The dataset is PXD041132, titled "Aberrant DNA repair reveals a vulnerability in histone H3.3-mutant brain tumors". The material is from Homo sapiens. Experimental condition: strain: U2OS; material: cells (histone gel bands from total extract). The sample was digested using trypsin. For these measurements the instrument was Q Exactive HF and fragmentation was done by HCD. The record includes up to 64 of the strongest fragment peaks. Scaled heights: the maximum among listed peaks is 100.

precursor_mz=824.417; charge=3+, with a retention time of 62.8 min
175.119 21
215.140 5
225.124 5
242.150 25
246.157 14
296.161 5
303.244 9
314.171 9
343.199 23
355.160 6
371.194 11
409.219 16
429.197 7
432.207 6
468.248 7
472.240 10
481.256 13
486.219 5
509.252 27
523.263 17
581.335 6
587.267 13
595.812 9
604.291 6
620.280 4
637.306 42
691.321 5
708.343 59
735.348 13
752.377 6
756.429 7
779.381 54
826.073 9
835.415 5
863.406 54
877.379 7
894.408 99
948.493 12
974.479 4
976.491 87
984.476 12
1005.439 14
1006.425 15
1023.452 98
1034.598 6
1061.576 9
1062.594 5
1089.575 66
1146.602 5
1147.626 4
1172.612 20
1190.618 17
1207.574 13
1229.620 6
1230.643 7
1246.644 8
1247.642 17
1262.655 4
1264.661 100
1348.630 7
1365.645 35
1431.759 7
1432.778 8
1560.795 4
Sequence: QLFHPEQLITGK(prop)EDAANNYAR 0.90
Mods: propionylation on K12; Calculated mass: 2470.2241 Da; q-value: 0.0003; Observed mass: 2470.229 Da
Explained peaks: y1 +R 175.119, y2 +A 246.157, y3 +Y 409.219, y4 +N 523.263, y5 +N 637.306, y6 +A 708.343, y7 +A 779.381, y8 +D 894.408, y9 +E 1023.452, y10 +K(prop) 1207.574, y10^2 604.291, y12 +TG 1365.645, b2 +QL 242.150, b6 752.377, b11 1264.661, y5-NH3 620.280, y6-NH3 691.321, y8-NH3 877.379, y9-H2O 1005.439, y9-NH3 1006.425, b2-NH3 225.124, b4-NH3 509.252, b6-NH3 735.348, b7-NH3 863.406, b7-NH3^2 432.207, b8-NH3 976.491, b9-NH3 1089.575, b10-NH3 1190.618, b10-NH3^2 595.812, b11-NH3 1247.642, b12-NH3 1431.759, b13-NH3 1560.795, internal-IT 215.140, internal-K(prop)E-H2O 296.161, internal-K(prop)E 314.171, internal-TGK(prop) 343.199, internal-PEQ 355.160, internal-EQL 371.194, internal-K(prop)ED 429.197, internal-PEQL 468.248, internal-TGK(prop)E 472.240, internal-GK(prop)ED 486.219, internal-PEQLI 581.335